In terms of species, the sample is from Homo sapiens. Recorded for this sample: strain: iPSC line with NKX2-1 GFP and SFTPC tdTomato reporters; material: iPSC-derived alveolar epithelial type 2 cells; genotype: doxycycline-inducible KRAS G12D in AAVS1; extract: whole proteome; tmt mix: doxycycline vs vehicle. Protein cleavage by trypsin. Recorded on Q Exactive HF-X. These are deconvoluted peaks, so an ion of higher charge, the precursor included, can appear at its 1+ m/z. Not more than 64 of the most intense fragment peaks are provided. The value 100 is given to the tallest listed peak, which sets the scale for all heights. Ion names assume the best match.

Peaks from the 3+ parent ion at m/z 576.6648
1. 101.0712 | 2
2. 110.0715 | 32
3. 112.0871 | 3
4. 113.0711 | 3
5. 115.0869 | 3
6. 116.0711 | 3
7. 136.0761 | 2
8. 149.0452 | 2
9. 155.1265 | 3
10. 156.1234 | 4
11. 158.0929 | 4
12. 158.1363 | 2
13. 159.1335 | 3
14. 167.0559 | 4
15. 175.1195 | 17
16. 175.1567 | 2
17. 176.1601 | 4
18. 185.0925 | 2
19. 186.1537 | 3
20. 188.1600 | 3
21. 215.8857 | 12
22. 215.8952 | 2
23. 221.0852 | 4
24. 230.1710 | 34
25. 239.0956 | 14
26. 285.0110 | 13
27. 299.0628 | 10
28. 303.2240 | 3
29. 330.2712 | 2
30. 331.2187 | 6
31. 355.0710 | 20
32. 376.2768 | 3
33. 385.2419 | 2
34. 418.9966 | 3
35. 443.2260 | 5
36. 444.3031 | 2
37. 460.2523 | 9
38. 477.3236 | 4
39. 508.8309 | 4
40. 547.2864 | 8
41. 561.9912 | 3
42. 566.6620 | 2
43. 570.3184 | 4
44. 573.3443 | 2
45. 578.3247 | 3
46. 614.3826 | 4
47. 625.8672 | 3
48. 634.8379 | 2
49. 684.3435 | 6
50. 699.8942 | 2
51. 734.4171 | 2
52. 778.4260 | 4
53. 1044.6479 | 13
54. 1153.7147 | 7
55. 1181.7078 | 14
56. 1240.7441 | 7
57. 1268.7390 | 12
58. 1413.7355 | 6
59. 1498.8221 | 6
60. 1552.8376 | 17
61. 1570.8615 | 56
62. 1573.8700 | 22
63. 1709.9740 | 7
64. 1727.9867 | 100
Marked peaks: 175.1195 = y1; 460.2523 = y4; 547.2864 = y5; 684.3435 = y6; 578.3247 = y8++; 331.2187 = b1; 444.3031 = b2; 573.3443 = b3; 1044.6479 = b5; 1181.7078 = b6; 1268.7390 = b7; 158.0929 = y1-NH3; 443.2260 = y4-NH3; 625.8672 = b7-H2O++; 303.2240 = a1; 1153.7147 = a6; 1240.7441 = a7; 1727.9867 = p; 110.0715 = Imm-H; 112.0871 = Imm-R-NH3; 230.1710 = tag ion
Candidate sequences:
  (tmt)-TLENK(tmt)HSPSTR | firm
Mods: a TMT 6/10/11-plex tag on the N-terminus and a TMT 6/10/11-plex tag on K5
Precursor mass error: -0.4 ppm
Cleavages seen: 7 of 10
Source protein: Acyl-CoA synthetase short-chain family member 3, mitochondrial (ACSS3, Q9H6R3)
Residues: 93-103
Species: Homo sapiens
Order not shown by the fragments: N4-K5, P8-T10